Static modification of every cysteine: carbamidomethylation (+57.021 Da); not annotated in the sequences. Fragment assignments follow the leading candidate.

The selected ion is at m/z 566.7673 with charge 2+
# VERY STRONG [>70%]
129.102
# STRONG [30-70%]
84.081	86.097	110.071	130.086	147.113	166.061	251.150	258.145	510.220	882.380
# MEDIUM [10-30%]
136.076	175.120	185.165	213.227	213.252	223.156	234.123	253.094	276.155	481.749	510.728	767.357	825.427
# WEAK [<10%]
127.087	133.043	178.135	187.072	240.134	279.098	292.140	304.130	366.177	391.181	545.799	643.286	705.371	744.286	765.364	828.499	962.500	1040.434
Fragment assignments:
147.11,y1
276.16,y2
391.18,y3
767.36,y6
882.38,y7
510.22,y8²⁺
251.15,b2
366.18,b3
643.29,b5
129.10,y1-H2O
130.09,y1-NH3
258.15,y2-H2O
223.16,a2
253.09,int(HD)
279.10,int(DY)
84.08,imm K-NH3
86.10,imm L/I
110.07,imm H
136.08,imm Y
Top candidate: LHDYNVDEK, 99%
Modifications: none; Elemental formula: C49H73N13O18; Precursor mass error: +0.3 ppm; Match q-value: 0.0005; Residues whose order the peaks leave open: Y4-N5

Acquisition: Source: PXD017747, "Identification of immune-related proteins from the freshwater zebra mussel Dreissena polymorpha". Taxon: Dreissena polymorpha. Digest: trypsin. Measured on Q Exactive HF.